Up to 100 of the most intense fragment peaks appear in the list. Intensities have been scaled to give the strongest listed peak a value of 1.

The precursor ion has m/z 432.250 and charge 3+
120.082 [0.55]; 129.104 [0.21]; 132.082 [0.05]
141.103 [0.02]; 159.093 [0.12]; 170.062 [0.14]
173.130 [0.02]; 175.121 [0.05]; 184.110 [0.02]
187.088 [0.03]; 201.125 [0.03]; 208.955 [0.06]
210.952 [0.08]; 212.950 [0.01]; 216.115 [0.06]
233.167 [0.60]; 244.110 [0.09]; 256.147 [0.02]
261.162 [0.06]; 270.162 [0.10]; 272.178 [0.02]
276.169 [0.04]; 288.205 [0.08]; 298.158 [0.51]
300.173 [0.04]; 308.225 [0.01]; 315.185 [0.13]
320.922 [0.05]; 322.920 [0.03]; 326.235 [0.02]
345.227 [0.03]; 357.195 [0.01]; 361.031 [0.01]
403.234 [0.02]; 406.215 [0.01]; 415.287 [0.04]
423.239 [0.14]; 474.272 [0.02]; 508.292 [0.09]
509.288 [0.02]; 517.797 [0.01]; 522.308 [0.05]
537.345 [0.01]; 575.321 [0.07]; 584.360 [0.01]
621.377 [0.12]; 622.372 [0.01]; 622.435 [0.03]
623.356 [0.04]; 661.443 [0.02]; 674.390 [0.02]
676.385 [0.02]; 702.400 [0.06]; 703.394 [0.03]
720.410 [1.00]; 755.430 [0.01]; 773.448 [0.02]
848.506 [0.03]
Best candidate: FIWKPTVFTR 99%
Mods: none | Elemental formula: C65H95N15O13 | Calculated mass: 1293.7234 Da | Matched intensity: 58% | From protein: Chymotrypsin-like elastase family member 3A (CELA3A, P09093) | Residues: 246-255 | Organism: Homo sapiens | Stretches of unproven order: F1-I2
Fragment matches: y6 at 720.410 | a2 at 233.167 | immonium F at 120.082 | y3 at 423.239 | internal WK at 315.185 | immonium W at 159.093 | b2 at 261.162 | y6-H2O at 702.400 | y1 at 175.121 | y4 at 522.308 | internal IW at 300.173 | y2 at 276.169 | y5 at 623.356 | internal TV at 201.125 | y7 at 848.506 | internal TV-CO at 173.130 | internal IW-CO at 272.178 | y8-NH3²⁺ at 509.288 | b6 at 773.448 | b6-H2O at 755.430 | y8²⁺ at 517.797 | y3-NH3 at 406.215

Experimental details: In terms of species, the sample is from Homo sapiens. Spectra were acquired by HCD fragmentation.